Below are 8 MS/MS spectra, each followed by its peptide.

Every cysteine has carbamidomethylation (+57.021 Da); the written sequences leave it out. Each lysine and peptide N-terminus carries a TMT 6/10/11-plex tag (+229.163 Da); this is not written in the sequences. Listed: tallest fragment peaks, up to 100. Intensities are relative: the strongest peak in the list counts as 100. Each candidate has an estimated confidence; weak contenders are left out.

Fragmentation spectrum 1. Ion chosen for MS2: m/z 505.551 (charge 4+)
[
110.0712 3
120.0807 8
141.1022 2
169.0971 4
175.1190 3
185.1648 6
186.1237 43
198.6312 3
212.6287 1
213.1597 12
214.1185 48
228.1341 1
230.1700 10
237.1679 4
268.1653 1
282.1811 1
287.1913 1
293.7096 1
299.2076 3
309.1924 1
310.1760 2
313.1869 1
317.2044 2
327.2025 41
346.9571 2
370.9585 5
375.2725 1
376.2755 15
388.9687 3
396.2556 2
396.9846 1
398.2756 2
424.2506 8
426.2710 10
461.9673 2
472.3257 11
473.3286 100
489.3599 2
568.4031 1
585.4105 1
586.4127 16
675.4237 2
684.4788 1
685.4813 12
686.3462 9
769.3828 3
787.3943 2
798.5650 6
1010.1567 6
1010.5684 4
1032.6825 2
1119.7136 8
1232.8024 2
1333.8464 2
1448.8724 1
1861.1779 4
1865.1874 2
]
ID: GHFDTLSKGELK
Confidence in the match: 0.99
Modifications: only the fixed ones | Theoretical neutral mass: 2018.1769 Da | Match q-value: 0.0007 | Protein: Protein S100-A12 (S100A12, P80511) | Order not shown by the fragments: G9-E10
Peak labels: 110.0712 is Imm-H; 120.0807 is Imm-F; 212.6287 is b2++; 230.1700 is intact tag; 287.1913 is b1+; 376.2755 is y1+; 396.2556 is a2+; 424.2506 is b2+; 489.3599 is y2+; 675.4237 is y4+; 686.3462 is b4+; 769.3828 is b5-H2O+; 787.3943 is b5+; 1032.6825 is y5+; 1119.7136 is y6+; 1232.8024 is y7+; 1333.8464 is y8+; 1448.8724 is y9+

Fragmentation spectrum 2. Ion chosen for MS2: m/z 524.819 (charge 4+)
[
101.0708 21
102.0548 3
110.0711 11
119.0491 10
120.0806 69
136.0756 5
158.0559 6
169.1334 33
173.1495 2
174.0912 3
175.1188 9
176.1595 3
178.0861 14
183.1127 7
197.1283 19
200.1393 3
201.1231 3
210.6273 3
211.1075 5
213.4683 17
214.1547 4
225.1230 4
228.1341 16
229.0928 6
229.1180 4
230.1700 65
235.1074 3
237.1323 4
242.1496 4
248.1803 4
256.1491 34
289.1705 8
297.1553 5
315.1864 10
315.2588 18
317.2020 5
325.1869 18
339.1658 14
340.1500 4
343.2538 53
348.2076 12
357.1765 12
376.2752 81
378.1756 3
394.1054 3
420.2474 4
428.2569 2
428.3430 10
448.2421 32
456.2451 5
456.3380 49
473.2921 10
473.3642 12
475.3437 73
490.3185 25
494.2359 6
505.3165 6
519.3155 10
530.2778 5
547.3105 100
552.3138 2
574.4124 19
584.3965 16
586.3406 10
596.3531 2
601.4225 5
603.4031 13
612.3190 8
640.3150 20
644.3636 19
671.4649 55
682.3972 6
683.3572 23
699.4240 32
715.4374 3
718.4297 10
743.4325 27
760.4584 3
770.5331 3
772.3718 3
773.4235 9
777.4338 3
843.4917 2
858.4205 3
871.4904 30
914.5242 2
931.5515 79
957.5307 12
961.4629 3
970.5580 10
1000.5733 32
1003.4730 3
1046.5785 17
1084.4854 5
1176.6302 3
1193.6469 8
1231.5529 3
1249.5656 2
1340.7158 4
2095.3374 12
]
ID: SMVPVQVQLDVPVVK
Confidence in the match: 0.99
Modifications: only the fixed ones | Theoretical neutral mass: 2095.2481 Da | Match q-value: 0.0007 | Protein: Regulator of chromosome condensation (RCC1, P18754) | Order not shown by the fragments: Q8-D10
Peak labels: 101.0708 is Imm-Q; 230.1700 is intact tag; 317.2020 is b1+; 325.1869 is int PVQ; 357.1765 is int QLD; 376.2752 is y1+; 420.2474 is a2+; 448.2421 is b2+; 456.2451 is int VQLD; 475.3437 is y2+; 519.3155 is a3+; 547.3105 is b3+; 552.3138 is int PVQVQ; 574.4124 is y3+; 644.3636 is b4+; 671.4649 is y4+; 699.4240 is precursor+++; 715.4374 is a5+; 743.4325 is b5+; 770.5331 is y5+; 843.4917 is a6+; 871.4904 is b6+; 970.5580 is b7+

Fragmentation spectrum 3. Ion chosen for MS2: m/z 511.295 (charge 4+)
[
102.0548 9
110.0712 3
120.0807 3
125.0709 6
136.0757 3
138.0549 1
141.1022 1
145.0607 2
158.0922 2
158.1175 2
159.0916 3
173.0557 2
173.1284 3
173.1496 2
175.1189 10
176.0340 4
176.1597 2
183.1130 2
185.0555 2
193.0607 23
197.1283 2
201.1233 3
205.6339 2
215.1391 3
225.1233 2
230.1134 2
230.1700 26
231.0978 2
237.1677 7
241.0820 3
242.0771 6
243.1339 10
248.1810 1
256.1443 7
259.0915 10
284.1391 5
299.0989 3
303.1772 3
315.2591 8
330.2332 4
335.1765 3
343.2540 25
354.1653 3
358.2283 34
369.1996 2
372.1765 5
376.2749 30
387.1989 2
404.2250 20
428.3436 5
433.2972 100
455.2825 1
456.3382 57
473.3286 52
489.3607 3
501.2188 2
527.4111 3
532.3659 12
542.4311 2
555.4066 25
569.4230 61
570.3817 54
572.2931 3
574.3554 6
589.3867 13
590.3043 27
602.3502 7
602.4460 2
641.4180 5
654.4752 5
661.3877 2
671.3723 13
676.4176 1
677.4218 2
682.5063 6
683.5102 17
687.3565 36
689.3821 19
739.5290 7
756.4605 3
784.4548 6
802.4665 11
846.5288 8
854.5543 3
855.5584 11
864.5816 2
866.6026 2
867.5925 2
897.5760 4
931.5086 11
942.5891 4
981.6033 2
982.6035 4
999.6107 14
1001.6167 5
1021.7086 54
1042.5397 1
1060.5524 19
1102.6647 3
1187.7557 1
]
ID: QPFSIEEIEVAPPK
Confidence in the match: 0.99
Modifications: only the fixed ones | Theoretical neutral mass: 2041.1501 Da | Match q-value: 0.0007 | Protein: All-trans-retinol dehydrogenase [NAD(+)] ADH7 (ADH7, P40394) | Order not shown by the fragments: I8-V10
Peak labels: 102.0548 is Imm-E; 120.0807 is Imm-F; 230.1700 is intact tag; 237.1677 is y2++; 330.2332 is a1+; 354.1653 is int IEE-H2O; 358.2283 is b1+; 372.1765 is int IEE; 376.2749 is y1+; 455.2825 is b2+; 473.3286 is y2+; 501.2188 is int EEIE; 570.3817 is y3+; 574.3554 is a3+; 602.3502 is b3+; 641.4180 is y4+; 661.3877 is a4+; 671.3723 is b4-H2O+; 689.3821 is b4+; 784.4548 is b5-H2O+; 802.4665 is b5+; 931.5086 is b6+; 1042.5397 is b7-H2O+; 1060.5524 is b7+

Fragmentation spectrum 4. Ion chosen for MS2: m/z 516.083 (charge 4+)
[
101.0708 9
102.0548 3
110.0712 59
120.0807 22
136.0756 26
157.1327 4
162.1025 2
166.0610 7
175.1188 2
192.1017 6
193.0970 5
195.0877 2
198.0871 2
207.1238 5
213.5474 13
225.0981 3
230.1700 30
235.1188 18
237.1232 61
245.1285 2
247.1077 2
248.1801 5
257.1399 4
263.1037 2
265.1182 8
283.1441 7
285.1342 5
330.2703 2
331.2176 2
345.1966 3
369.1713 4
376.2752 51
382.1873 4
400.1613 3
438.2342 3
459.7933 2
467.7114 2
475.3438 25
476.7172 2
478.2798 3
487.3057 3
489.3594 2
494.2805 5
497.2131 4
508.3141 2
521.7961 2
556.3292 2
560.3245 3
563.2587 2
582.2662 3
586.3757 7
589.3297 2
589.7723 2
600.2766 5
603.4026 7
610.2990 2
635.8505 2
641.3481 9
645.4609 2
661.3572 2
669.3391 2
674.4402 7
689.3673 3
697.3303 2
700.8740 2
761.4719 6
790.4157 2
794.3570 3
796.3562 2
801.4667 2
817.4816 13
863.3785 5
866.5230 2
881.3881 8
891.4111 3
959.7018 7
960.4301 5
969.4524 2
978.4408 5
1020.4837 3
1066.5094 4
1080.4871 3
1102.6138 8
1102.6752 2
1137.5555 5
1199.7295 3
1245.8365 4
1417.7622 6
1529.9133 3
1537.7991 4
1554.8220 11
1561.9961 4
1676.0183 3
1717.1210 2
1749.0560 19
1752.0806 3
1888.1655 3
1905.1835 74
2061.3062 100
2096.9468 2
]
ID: DKDAVDKLLK
Confidence in the match: 0.90
Modifications: only the fixed ones | Theoretical neutral mass: 2060.3017 Da | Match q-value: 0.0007 | Protein: Protein S100-P (S100P, P25815) | Order not shown by the fragments: K2-D3, A4-D6, K7-L8
Peak labels: 230.1700 is intact tag; 345.1966 is b1+; 376.2752 is y1+; 489.3594 is y2+; 817.4816 is b3+; 959.7018 is y4+; 1102.6138 is b6+; 1717.1210 is y9+; 2061.3062 is precursor+

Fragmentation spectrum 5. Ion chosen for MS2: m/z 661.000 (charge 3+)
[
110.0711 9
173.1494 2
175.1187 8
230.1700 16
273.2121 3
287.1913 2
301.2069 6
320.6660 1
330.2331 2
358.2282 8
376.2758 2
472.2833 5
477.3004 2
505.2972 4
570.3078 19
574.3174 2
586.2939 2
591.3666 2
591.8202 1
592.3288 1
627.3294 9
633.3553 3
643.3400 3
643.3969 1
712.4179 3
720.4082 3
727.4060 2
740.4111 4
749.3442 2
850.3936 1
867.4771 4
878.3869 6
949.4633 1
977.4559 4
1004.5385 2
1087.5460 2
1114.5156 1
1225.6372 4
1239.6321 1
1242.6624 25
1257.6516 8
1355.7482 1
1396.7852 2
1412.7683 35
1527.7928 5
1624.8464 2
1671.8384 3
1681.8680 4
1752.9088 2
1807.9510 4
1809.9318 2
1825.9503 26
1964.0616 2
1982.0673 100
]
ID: GSNTCEVHFENTK
Confidence in the match: 0.90
Modifications: only the fixed ones | Theoretical neutral mass: 1979.9777 Da | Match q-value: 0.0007 | Protein: Complex I assembly factor ACAD9, mitochondrial (ACAD9, Q9H845) | Order not shown by the fragments: S2-C5, N11-T12
Peak labels: 110.0711 is Imm-H; 230.1700 is intact tag; 287.1913 is b1+; 376.2758 is y1+; 591.3666 is y3+; 720.4082 is y4+; 749.3442 is b5+; 850.3936 is a6+; 867.4771 is y5+; 878.3869 is b6+; 949.4633 is a7+; 977.4559 is b7+; 1004.5385 is y6+; 1114.5156 is b8+

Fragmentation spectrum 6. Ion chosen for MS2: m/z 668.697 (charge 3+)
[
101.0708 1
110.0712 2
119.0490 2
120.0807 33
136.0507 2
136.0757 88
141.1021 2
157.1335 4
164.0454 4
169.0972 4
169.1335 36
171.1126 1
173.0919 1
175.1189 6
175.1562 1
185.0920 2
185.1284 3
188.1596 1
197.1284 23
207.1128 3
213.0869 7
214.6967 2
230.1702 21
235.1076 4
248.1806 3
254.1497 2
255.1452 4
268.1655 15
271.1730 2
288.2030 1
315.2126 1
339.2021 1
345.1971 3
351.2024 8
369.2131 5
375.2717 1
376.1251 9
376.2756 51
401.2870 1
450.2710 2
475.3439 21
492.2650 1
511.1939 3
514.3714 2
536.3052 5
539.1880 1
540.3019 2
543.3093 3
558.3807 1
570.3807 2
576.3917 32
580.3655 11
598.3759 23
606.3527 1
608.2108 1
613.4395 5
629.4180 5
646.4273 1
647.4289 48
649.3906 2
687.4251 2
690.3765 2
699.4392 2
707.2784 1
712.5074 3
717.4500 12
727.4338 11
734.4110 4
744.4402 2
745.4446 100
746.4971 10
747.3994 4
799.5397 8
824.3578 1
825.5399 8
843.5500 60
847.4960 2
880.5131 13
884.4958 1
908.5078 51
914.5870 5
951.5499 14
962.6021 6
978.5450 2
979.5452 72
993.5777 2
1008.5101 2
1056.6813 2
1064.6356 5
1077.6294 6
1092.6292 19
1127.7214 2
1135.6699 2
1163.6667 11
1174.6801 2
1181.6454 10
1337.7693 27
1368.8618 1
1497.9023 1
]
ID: NAGAFGFNISFLCK
Confidence in the match: 0.98
Modifications: only the fixed ones | Theoretical neutral mass: 2003.0704 Da | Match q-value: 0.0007 | Protein: Protein diaphanous homolog 1 (DIAPH1, O60610) | Order not shown by the fragments: N1-A4, F7-N8, I9-F11
Peak labels: 120.0807 is Imm-F; 230.1702 is intact tag; 376.2756 is y1+; 536.3052 is y2+; 543.3093 is b4+; 649.3906 is y3+; 690.3765 is b5+; 747.3994 is b6+; 979.5452 is y6-NH3+; 1008.5101 is b8+

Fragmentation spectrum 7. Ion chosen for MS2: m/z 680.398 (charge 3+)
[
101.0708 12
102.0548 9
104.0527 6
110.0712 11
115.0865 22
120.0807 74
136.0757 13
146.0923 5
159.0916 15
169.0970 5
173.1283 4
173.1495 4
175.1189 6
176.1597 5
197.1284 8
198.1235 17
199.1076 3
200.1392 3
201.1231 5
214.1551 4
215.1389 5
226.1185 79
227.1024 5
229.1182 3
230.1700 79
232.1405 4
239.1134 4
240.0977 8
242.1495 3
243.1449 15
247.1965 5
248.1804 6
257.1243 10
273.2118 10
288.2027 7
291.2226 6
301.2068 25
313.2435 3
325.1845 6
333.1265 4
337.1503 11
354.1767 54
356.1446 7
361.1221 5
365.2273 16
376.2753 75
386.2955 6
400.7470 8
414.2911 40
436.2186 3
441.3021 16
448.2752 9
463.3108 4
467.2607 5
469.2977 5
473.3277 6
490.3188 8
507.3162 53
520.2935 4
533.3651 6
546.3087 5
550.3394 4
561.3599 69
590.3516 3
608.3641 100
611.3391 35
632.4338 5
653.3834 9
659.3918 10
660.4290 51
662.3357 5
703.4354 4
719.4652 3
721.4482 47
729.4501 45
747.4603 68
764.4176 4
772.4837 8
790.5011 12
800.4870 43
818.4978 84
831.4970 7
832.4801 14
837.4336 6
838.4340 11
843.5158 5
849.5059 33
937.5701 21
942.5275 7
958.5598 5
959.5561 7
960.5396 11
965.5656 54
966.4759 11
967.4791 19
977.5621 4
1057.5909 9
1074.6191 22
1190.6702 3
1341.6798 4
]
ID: ALFVSAFPQQLTMK
Confidence in the match: 0.99
Modifications: only the fixed ones | Theoretical neutral mass: 2038.1691 Da | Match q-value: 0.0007 | Protein: Sickle tail protein homolog (KIAA1217, Q5T5P2) | Order not shown by the fragments: none
Peak labels: 101.0708 is Imm-Q; 104.0527 is Imm-M; 120.0807 is Imm-F; 197.1284 is int LT-H2O; 198.1235 is int PQ-CO; 214.1551 is int QL-CO; 215.1389 is int LT; 226.1185 is int PQ; 230.1700 is intact tag; 242.1495 is int QL; 257.1243 is int QQ; 273.2118 is a1+; 301.2068 is b1+; 354.1767 is int PQQ; 376.2753 is y1+; 386.2955 is a2+; 414.2911 is b2+; 467.2607 is int PQQL; 507.3162 is y2+; 533.3651 is a3+; 561.3599 is b3+; 590.3516 is y3-H2O+; 608.3641 is y3+; 632.4338 is a4+; 660.4290 is b4+; 703.4354 is y4-H2O+; 719.4652 is a5+; 721.4482 is y4+; 729.4501 is b5-H2O+; 747.4603 is b5+; 790.5011 is a6+; 800.4870 is b6-H2O+; 818.4978 is b6+; 831.4970 is y5-H2O+; 832.4801 is y5-NH3+; 849.5059 is y5+; 937.5701 is a7+; 959.5561 is y6-H2O+; 960.5396 is y6-NH3+; 965.5656 is b7+; 977.5621 is y6+; 1057.5909 is y7-NH3+; 1074.6191 is y7+; 1190.6702 is b9+

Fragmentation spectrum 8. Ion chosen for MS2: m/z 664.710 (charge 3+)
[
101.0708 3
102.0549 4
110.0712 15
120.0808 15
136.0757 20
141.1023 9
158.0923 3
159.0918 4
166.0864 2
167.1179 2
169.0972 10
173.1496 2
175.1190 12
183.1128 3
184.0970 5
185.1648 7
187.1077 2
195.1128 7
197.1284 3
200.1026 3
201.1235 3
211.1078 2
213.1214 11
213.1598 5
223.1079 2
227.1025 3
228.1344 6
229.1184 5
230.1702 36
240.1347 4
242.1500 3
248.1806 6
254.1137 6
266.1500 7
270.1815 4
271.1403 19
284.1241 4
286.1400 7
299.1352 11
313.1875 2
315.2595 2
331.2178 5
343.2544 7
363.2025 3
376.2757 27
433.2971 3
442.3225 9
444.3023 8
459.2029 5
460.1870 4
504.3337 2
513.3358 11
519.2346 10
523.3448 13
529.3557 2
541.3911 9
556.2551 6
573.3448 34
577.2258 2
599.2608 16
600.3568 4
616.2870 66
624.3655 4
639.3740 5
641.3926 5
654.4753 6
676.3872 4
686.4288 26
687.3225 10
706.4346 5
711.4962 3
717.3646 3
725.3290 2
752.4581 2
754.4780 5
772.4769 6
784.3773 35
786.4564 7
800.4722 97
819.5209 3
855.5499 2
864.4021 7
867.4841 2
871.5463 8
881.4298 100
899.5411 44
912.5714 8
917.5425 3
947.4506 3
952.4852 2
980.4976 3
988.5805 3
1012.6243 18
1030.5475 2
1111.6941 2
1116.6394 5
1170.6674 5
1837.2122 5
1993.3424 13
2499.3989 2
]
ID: TLELNVLVPPAPPSCR
Confidence in the match: 0.99
Modifications: only the fixed ones | Theoretical neutral mass: 1991.1077 Da | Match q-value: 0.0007 | Protein: Endothelial cell-selective adhesion molecule (ESAM, Q96AP7) | Order not shown by the fragments: P13-C15
Peak labels: 102.0549 is Imm-E; 141.1023 is int PA-CO; 158.0923 is y1-NH3+; 167.1179 is int PP-CO; 169.0972 is int PA; 175.1190 is y1+; 185.1648 is int VL-CO; 195.1128 is int PP; 197.1284 is int VP; 213.1598 is int VL; 228.1344 is int LN; 230.1702 is intact tag; 266.1500 is int PPA; 331.2178 is b1+; 363.2025 is int PPAP; 444.3023 is b2+; 519.2346 is y4+; 573.3448 is b3+; 599.2608 is y5-NH3+; 616.2870 is y5+; 686.4288 is b4+; 687.3225 is y6+; 772.4769 is a5+; 784.3773 is y7+; 800.4722 is b5+; 864.4021 is y8-NH3+; 871.5463 is a6+; 881.4298 is y8+; 899.5411 is b6+; 980.4976 is y9+; 1012.6243 is b7+; 1111.6941 is b8+

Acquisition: Biological source: Homo sapiens. Biopsies lysed in 8 M urea, homogenized, reduced/alkylated, trypsin digested, TMT-11plex labelled and pooled; offline reverse-phase fractionation (discovery cohort); TiO2 phosphopeptide enrichment; Easy nLC 1200 nanoflow LC on Q Exactive HF-X, HCD; MaxQuant search. Proteins were cut into peptides with trypsin. Spectra were acquired on Q Exactive HF-X. The software merged each recognised isotope cluster into one peak at charge 1.